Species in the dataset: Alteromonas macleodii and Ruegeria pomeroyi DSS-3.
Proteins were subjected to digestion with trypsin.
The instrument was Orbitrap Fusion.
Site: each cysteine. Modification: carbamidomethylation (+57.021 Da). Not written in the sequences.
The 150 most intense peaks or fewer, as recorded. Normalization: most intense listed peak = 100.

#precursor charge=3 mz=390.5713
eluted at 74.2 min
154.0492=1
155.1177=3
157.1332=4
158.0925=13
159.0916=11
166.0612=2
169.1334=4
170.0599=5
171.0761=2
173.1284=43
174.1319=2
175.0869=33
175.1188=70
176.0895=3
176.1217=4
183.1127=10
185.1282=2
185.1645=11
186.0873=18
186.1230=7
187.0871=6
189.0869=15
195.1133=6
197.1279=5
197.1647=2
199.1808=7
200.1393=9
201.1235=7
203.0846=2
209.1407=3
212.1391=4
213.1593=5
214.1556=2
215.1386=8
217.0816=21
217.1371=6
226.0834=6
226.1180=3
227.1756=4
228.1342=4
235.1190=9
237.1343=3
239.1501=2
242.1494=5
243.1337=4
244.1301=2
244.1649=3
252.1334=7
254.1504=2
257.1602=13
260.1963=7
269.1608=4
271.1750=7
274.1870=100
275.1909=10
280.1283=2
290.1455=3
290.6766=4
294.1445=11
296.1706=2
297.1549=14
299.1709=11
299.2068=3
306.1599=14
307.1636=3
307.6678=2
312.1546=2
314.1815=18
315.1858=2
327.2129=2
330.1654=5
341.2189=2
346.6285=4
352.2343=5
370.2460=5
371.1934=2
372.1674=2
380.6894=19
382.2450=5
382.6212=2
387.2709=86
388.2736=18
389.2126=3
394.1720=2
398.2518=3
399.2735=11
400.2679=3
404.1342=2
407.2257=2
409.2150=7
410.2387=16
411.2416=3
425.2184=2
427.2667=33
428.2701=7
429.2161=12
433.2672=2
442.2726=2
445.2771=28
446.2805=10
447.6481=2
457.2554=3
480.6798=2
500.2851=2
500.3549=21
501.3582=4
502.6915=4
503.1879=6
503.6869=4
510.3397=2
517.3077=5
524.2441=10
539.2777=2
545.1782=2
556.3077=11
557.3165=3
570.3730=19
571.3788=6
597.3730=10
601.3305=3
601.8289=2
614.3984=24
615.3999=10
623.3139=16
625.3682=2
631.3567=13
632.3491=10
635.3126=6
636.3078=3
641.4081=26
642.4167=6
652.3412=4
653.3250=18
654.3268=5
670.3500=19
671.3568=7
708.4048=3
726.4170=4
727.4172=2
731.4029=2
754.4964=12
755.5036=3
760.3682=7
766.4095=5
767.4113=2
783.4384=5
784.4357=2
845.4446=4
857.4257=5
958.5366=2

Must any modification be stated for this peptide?
No.

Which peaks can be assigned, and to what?
158.0925 is y1-NH3, 175.1188 is y1, 176.1217 is y1 isotope, 185.1645 is LV-CO internal, 186.0873 is GQ internal, 186.1230 is b2, 199.1808 is LL-CO internal, 200.1393 is NL-CO internal, 213.1593 is LV internal, 214.1556 is QL-CO internal, 215.1386 is LE-CO internal, 227.1756 is LL internal, 228.1342 is NL internal, 242.1494 is QL internal, 243.1337 is LE internal, 257.1602 is y2-NH3, 274.1870 is y2, 275.1909 is y2 isotope, 296.1706 is b3-H2O, 297.1549 is b3-NH3, 299.1709 is GQL internal, 314.1815 is b3, 315.1858 is b3 isotope, 341.2189 is NLL internal, 370.2460 is y3-NH3, 371.1934 is QLE internal, 387.2709 is y3, 388.2736 is y3 isotope, 399.2735 is a4, 410.2387 is b4-NH3, 411.2416 is b4-NH3 isotope, 427.2667 is b4, 428.2701 is b4 isotope, 500.3549 is y4, 501.3582 is y4 isotope, 539.2777 is b5-NH3, 556.3077 is b5, 597.3730 is y5-NH3, 614.3984 is y5, 615.3999 is y5 isotope, 652.3412 is b6-H2O, 653.3250 is b6-NH3, 654.3268 is b6-NH3 isotope, 670.3500 is b6, 671.3568 is b6 isotope, 726.4170 is y6-NH3, 727.4172 is y6-NH3 isotope, 766.4095 is b7-NH3, 767.4113 is b7-NH3 isotope, 783.4384 is b7, 784.4357 is b7 isotope

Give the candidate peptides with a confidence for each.
KGQLENLLVR
Probability correct: 0.99
Could also be: none found
Likely also present: SLSELAGLRPK, 3+, precursor 390.90. Ions: 201.1235 is b2, 244.1649 is y2, 400.2679 is y3, 570.3730 is y5, 641.4081 is y6, 754.4964 is y7